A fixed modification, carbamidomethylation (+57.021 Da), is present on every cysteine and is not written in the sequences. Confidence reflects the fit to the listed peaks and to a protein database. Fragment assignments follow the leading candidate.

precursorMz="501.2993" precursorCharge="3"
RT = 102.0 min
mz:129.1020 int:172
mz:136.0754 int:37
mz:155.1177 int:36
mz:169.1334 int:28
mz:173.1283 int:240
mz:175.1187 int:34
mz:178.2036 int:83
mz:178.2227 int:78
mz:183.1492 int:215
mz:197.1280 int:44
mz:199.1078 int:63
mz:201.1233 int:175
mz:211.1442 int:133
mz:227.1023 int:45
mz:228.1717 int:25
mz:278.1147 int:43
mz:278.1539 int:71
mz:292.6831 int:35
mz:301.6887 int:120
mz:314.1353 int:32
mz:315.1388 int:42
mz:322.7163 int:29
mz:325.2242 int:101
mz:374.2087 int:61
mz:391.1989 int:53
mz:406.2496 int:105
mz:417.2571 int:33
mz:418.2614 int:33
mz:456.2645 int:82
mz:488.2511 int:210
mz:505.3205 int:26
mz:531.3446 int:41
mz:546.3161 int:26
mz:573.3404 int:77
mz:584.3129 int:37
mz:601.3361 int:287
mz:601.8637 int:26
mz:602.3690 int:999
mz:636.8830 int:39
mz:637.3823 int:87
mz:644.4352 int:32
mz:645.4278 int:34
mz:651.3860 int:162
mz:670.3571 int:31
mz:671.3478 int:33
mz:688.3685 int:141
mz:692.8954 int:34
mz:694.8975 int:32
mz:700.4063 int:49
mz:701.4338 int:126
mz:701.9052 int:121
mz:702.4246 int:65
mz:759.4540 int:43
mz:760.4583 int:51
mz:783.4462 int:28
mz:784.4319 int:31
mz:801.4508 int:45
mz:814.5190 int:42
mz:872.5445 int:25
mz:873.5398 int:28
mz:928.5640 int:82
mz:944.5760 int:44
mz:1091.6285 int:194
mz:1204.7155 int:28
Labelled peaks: 278.1539: y2; 406.2496: y3; 505.3205: y4; 602.3690: y5; 301.6887: y5^2; 701.4338: y6; 814.5190: y7; 928.5640: y8; 1091.6285: y9; 546.3161: y9^2; 1204.7155: y10; 651.3860: y11^2; 694.8975: y12^2; 201.1233: b2; 688.3685: b6; 801.4508: b7; 129.1020: y1-H2O; 670.3571: b6-H2O; 671.3478: b6-NH3; 783.4462: b7-H2O; 784.4319: b7-NH3; 173.1283: a2; 169.1334: internal VP-CO; 183.1492: internal PI-CO; 197.1280: internal VP; 211.1442: internal PI; 228.1717: internal VK; 278.1147: internal YN; 325.2242: internal PVK; 374.2087: internal PIY; 391.1989: internal IYN; 456.2645: internal PVKM; 488.2511: internal PIYN; 601.3361: internal PIYNL; 700.4063: internal PIYNLV; 136.0754: Y immonium
Leading candidate: LSPIYNLVPVKMK (almost certain, 99%)
Mods: none
Chemical formula: C71H120N16O17S
Intensity explained: 76%
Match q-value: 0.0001
Species: Macaca mulatta
Precursor neutral mass: 1500.876 Da
Order not shown by the fragments: M12-K13

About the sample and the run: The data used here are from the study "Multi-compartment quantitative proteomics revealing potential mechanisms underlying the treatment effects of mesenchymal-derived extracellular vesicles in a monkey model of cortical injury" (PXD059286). The sample is from Macaca mulatta. Sample details: material: depleted plasma; health: cortical injury of primary motor cortex; time: 14 days after injury (before second infusion). Digestion: trypsin. Acquisition details: instrument Orbitrap Fusion Lumos, fragmentation HCD.